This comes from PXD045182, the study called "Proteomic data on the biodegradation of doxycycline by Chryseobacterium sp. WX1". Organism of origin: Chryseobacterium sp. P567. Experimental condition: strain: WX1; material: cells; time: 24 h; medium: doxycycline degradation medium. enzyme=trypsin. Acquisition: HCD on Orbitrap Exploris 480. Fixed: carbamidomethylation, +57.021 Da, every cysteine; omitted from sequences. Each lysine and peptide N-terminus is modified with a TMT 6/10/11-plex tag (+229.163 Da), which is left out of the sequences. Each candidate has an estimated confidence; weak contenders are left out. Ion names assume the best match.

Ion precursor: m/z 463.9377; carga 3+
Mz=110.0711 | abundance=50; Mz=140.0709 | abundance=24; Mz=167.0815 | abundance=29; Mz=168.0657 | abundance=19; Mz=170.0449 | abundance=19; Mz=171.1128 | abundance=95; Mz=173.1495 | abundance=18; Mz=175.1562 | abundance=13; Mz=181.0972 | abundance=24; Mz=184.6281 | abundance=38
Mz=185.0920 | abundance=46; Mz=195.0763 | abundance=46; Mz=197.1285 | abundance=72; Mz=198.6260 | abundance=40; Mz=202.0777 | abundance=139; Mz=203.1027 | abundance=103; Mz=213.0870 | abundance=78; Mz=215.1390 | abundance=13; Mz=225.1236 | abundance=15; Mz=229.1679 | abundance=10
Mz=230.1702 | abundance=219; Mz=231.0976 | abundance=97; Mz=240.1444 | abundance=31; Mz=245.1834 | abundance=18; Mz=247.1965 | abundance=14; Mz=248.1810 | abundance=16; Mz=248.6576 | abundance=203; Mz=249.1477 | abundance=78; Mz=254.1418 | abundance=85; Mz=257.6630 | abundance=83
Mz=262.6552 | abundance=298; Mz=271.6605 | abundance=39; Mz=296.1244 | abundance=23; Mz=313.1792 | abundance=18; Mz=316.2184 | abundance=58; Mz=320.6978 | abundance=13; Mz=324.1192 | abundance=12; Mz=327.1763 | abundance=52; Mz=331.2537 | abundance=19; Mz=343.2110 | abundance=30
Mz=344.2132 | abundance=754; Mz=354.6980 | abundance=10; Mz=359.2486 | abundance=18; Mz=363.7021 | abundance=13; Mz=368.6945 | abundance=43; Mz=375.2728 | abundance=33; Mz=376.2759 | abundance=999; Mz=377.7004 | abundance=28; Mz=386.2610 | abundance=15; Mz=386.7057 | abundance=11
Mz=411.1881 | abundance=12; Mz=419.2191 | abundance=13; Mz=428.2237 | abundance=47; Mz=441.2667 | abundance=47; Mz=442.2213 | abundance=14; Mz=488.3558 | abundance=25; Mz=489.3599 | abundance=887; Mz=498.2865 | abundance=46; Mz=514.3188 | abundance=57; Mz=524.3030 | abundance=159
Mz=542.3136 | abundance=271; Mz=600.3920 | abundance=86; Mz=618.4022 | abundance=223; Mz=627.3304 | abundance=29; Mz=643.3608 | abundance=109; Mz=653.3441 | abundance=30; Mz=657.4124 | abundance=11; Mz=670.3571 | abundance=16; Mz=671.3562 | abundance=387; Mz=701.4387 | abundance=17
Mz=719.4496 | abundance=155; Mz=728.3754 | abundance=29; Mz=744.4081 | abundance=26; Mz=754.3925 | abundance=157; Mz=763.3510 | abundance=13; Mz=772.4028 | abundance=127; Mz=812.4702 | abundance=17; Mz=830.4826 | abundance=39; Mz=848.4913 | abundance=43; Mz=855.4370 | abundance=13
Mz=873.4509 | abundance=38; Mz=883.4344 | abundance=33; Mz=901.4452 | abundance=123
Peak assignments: 376.2759 y1, 489.3599 y2, 245.1834 y2^2, 618.4022 y3, 719.4496 y4, 848.4913 y5, 344.2132 b1, 441.2667 b2, 542.3136 b3, 671.3562 b4, 772.4028 b5, 901.4452 b6, 359.2486 y1-17, 600.3920 y3-18, 701.4387 y4-18, 830.4826 y5-18, 524.3030 b3-18, 653.3441 b4-18, 754.3925 b5-18, 883.4344 b6-18, 316.2184 a1, 514.3188 a3, 643.3608 a4, 744.4081 a5, 873.4509 a6, 203.1027 int(TE-28), 213.0870 int(TE-18), 231.0976 int(TE), 230.1702 cleaved tag
Candidate peptides:
- NPTETELK: almost certain, 99%
Mods: only the fixed ones; Molecular formula: C55[13C]8H106N12[15N]2O20; Precursor error: -0.3 ppm; Backbone bonds with an ion: 7 of 7; Precursor neutral mass: 1388.791 Da; Order not shown by the fragments: none